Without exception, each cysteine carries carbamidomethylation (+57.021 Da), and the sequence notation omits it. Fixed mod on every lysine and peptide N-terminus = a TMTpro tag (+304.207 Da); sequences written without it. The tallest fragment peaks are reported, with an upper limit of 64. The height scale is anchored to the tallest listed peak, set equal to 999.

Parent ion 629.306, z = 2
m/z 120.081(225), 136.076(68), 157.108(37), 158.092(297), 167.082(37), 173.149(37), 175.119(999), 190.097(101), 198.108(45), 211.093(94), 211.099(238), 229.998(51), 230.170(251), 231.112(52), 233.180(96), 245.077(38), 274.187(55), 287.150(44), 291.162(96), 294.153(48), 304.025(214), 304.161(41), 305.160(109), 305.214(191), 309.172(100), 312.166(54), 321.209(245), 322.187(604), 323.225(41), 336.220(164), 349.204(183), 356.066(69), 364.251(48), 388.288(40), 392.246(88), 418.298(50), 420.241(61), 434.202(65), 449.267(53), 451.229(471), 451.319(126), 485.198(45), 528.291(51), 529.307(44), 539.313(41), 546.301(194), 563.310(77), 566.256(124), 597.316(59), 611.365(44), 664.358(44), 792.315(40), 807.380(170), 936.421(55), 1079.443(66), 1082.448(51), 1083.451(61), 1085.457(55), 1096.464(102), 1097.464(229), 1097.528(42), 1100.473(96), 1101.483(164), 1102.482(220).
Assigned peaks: {"y1 +R": 175.119, "y2 +F": 322.187, "y3 +E": 451.229, "y4 +D": 566.256, "b1 +S": 392.246, "b2 +G": 449.267, "b3 +N": 563.310, "b5 +ED": 807.380, "b6 +E": 936.421, "y1-H2O": 157.108, "y1-NH3": 158.092, "y2-NH3": 305.160, "y3-NH3": 434.202, "y6-NH3": 792.315, "a1": 364.251, "internal-ED": 245.077, "imm. F": 120.081, "tag ion": 305.214}
Likeliest peptide: SGNEDEFR
Estimated probability: 99%
Modified residues: only the fixed ones | Elemental formula: C46[13C]7H81N13[15N]2O20 | Monoisotopic mass: 1256.5958 Da | Explained intensity: 46% | Backbone bonds with an ion: 7 of 7 | Precursor neutral mass: 1256.597 Da

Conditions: The sample under study is from Rattus norvegicus. Sample conditions: strain: Wistar (RjHan:WI), male; material: liver; fraction: 2. The protease here was trypsin. MS instrument: Q Exactive HF | fragmentation: HCD.